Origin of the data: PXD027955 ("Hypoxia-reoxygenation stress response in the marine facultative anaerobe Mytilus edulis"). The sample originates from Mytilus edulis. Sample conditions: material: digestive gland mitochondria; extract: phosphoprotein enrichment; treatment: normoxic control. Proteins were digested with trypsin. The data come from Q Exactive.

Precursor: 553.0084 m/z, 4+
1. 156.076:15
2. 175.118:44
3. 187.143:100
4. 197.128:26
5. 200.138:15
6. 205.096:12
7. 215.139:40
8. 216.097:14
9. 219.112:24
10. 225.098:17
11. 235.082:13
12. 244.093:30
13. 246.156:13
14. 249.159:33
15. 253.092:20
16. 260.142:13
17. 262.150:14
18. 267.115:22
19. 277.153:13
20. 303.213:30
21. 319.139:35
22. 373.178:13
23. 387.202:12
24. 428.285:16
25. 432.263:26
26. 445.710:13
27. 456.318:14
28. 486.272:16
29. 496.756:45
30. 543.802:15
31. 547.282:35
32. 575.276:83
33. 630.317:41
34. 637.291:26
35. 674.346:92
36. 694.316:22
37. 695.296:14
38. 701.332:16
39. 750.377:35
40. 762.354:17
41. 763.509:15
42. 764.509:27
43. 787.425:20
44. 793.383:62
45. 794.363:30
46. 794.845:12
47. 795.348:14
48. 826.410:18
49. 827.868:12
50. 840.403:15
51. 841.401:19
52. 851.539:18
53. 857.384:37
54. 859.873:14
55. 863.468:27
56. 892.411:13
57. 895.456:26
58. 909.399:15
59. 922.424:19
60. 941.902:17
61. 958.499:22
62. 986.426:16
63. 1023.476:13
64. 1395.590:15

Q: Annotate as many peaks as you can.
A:
mz,ion
175.12,y_1
187.14,a_2
197.13,b_2-H2O
215.14,b_2
303.21,y_2
432.26,y_3
547.28,y_4
630.32,y_5-CH4SO
694.32,y_5
762.35,y_12-CH4SO++
793.38,y_6-CH4SO
794.36,y_12++
827.87,y_13-CH4SO++
857.38,y_6
859.87,y_13++
922.42,y_7-CH4SO
986.43,y_7
1023.48,y_8-CH4SO

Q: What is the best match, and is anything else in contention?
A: ITLYMKEDQTEYM(ox)DEKR
Posterior probability: 99%

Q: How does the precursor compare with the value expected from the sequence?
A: Compared with the calculated m/z (553.0092), the error amounts to -1.5 ppm.